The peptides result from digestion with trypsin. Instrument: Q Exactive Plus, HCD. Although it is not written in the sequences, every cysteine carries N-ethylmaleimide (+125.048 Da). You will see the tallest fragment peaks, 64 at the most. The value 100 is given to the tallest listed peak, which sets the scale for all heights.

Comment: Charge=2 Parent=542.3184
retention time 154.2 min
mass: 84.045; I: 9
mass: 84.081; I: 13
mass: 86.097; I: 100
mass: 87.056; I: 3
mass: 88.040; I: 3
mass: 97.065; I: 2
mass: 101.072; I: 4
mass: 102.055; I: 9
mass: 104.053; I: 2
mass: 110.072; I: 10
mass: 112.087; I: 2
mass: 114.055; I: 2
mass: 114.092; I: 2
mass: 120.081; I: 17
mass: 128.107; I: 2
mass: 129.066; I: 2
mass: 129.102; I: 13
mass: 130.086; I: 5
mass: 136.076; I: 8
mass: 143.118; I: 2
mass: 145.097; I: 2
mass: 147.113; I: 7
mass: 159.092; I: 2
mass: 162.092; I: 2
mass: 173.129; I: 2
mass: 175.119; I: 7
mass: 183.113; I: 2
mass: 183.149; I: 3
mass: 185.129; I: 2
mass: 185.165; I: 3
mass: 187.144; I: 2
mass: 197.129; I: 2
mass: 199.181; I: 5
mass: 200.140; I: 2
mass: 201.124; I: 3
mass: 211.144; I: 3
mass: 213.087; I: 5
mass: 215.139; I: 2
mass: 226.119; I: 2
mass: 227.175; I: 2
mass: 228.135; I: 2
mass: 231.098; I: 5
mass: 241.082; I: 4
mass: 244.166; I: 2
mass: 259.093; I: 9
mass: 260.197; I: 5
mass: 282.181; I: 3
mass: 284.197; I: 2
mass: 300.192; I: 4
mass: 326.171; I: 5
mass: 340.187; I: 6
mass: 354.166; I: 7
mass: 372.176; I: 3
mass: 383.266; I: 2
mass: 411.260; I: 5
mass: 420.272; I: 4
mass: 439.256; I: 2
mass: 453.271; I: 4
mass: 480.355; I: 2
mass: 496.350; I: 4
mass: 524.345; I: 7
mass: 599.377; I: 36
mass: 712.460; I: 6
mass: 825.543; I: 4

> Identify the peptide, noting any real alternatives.
EEIIPLELK (prob. 0.99)

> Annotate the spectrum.
147.11: y1+, 260.20: y2+, 599.38: y5+, 300.19: y5++, 712.46: y6+, 825.54: y7+, 259.09: b2+, 372.18: b3+, 129.10: y1-H2O+, 130.09: y1-NH3+, 241.08: b2-H2O+, 354.17: b3-H2O+, 102.06: a1+, 231.10: a2+, 183.15: internal IP-CO, 199.18: internal II-CO, 211.14: internal IP, 227.18: internal II, 340.19: internal PLE, 453.27: internal EIIP, 84.05: Imm-E-H2O, 84.08: Imm-K-NH3, 86.10: Imm-L/I

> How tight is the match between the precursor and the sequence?
The m/z should be 542.3184 in theory, so the error is -0.1 ppm.

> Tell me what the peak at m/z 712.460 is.
The peak at m/z 712.460 comes from y6+, that is, the last 6 residues (IPLELK), charge 1+.

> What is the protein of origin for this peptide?
DNA replication ATP-dependent helicase/nuclease (Dna2, Q8IRL9), residues 304 to 312; the same sequence is also encoded elsewhere (other genes: 1).

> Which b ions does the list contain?
b2 and b3.